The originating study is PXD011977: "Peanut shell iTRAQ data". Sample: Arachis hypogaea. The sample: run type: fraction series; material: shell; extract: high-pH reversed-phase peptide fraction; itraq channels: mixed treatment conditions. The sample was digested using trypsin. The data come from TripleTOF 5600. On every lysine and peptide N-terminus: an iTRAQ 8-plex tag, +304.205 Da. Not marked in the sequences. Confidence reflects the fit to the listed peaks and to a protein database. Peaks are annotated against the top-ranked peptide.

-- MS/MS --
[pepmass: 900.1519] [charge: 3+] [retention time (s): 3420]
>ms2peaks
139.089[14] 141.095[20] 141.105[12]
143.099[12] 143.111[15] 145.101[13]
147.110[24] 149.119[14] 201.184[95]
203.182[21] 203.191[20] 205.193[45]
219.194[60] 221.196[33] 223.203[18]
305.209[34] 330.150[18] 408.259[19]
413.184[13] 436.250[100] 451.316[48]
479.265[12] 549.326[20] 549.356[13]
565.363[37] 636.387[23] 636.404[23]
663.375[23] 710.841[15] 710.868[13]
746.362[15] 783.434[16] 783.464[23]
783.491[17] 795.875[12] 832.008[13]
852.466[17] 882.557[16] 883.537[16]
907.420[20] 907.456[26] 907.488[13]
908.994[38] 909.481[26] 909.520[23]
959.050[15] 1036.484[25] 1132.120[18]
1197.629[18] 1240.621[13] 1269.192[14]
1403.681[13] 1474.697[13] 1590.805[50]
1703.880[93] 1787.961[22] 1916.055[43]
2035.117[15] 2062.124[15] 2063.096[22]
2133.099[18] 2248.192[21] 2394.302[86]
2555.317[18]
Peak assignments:
mz,ion
305.209,intact tag
408.259,a1
436.250,b1
451.316,y1
549.326,b2
565.363,y2
636.404,y3
663.375,b3
710.868,b9^2
746.362,b10^2
783.464,y4
832.008,y12^2
852.466,b12^2
907.456,b5
908.994,b13^2
1036.484,b6
1132.120,y17^2
1403.681,b9-17
1474.697,b10-17
1590.805,b11
1703.880,b12
1916.055,b14
2035.117,a15
2063.096,b15
2248.192,b17
Proposed peptide: MLNEDELRDAVLLVFANK
Estimated probability: 99%
Formula: C106[13C]14H200N30[15N]2O35S
Precursor error: -23.9 ppm
Share of listed intensity explained: 46%
Bond coverage: 14 of 17
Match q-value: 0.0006
Neutral mass: 2697.434 Da
Residues the ladder does not order: E4-D5, L7-D9